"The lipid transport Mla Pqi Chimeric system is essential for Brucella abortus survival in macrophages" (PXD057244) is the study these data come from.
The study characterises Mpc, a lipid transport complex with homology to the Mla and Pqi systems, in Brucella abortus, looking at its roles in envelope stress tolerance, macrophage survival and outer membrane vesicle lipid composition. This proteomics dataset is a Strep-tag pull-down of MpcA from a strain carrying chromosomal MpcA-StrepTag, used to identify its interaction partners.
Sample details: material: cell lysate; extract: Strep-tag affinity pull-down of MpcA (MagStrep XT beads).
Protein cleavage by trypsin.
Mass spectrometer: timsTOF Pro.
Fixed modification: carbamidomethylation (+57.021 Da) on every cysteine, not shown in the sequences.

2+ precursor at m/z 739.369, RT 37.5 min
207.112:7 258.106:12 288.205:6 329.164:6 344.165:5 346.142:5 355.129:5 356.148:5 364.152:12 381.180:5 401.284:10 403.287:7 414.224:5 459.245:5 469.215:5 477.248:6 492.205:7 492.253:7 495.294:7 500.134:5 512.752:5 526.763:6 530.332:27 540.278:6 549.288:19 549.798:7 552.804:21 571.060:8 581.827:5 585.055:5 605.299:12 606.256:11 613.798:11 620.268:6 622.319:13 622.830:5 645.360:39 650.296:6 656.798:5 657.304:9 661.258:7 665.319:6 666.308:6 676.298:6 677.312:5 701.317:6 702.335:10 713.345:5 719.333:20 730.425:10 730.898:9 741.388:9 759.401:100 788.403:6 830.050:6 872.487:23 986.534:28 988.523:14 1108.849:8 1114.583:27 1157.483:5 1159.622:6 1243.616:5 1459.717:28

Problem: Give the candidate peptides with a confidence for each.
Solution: SFEQNLNDELLR
Certainty: 99%
Runners-up: none in contention

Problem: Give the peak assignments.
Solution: [(207.11, "a2"), (288.21, "y2"), (346.14, "b3-H2O"), (364.15, "b3"), (401.28, "y3"), (492.21, "b4"), (530.33, "y4"), (549.29, "y9-NH3^2+"), (606.26, "b5"), (613.80, "y10-NH3^2+"), (622.32, "y10^2+"), (645.36, "y5"), (701.32, "b6-H2O"), (719.33, "b6"), (741.39, "y6-H2O"), (759.40, "y6"), (872.49, "y7"), (986.53, "y8"), (1114.58, "y9"), (1243.62, "y10")]

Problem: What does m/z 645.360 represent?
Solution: The annotation at m/z 645.360 is y5, which stands for the last 5 residues (DELLR), charge 1+.